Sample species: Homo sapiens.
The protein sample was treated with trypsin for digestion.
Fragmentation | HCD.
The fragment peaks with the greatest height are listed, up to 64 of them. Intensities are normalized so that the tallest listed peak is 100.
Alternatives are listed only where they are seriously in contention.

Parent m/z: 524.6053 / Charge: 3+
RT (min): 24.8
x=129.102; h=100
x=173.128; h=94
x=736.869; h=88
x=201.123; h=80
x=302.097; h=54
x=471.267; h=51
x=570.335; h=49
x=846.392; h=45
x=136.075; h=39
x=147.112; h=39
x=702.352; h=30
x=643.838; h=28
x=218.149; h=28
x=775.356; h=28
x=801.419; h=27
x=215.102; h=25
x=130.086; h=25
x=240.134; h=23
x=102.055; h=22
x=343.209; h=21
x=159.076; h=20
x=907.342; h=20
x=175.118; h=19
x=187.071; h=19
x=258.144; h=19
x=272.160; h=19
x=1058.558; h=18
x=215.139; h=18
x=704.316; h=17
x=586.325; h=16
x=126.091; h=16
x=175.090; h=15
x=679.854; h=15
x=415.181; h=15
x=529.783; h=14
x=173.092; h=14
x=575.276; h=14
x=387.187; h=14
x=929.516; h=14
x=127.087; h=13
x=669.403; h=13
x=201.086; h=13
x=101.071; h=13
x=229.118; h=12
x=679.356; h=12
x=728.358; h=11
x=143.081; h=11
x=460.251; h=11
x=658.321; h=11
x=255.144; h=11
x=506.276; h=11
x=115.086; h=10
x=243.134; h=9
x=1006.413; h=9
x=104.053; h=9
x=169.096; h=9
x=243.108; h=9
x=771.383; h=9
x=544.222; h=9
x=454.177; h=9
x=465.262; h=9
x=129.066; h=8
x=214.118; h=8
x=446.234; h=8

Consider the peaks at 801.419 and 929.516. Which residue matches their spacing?
The spacing of 128.097 matches lysine (K), whose residue mass is 128.095.

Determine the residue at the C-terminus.
That is lysine (K).

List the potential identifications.
VN(+0.98)ADIEKVNQNQAK (confident, 99%)

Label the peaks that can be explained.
{"101.07": "imm. Q", "102.06": "imm. E", "129.10": "y1-H2O", "130.09": "y1-NH3", "147.11": "y1", "201.12": "y2-NH3", "215.10": "b2", "218.15": "y2", "258.14": "a3", "302.10": "int N(+0.98)AD", "415.18": "int N(+0.98)ADI", "460.25": "y4", "465.26": "y8++", "529.78": "y9++", "586.33": "y10++", "643.84": "y11++", "679.36": "y12++", "679.85": "y12++ iso1", "702.35": "y6", "728.36": "y13-NH3++", "736.87": "y13++", "771.38": "b7", "801.42": "y7", "929.52": "y8", "1058.56": "y9"}

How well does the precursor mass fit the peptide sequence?
The mass error is -0.7 ppm, as the calculated m/z is 524.6056.

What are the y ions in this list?
y1, y2, y4, y6, y7, y8, y9, y10, y11, y12 and y13.

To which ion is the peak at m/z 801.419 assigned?
The ion y7 accounts for m/z 801.419: the last 7 residues (VNQNQAK), charge 1+.